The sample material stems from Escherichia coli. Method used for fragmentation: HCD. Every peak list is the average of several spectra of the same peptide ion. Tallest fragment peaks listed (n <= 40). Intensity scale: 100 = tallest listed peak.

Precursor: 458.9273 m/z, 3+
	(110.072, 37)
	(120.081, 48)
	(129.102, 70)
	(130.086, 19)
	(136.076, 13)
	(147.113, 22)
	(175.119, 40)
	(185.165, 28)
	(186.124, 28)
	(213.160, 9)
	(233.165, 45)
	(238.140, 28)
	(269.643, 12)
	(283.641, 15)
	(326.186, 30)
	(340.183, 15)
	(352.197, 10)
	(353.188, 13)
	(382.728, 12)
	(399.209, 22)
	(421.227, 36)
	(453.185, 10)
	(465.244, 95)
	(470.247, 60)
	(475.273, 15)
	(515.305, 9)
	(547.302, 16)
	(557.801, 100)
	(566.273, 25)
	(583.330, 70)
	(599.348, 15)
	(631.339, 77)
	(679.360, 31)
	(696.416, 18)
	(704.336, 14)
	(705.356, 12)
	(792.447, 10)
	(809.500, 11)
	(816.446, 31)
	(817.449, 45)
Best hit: IPAHM[Oxidation]IIIASHR
Probability correct: 99%
Modified residues: oxidation on M5
Molecular formula: C61H103N19O15S
Monoisotopic mass: 1373.7602 Da
Bond coverage: 8 of 11
From protein: Universal stress protein F (uspF, P37903)
Protein positions: 106-117
Species: Escherichia coli
Stretches of unproven order: P2-A3, H4-M5, S10-H11
Fragment matches:
immonium H	110.07
y1	175.12
b5²⁺	283.64
b6²⁺	340.18
y3	399.21
y11³⁺	421.23
int. PAHM[Oxidation]	453.19
y4	470.25
y9-CH4SO²⁺	515.31
y9²⁺	547.30
b5	566.27
y5	583.33
y11-CH4SO²⁺	599.35
y11²⁺	631.34
b6	679.36
y6	696.42
b7	792.45
y7	809.50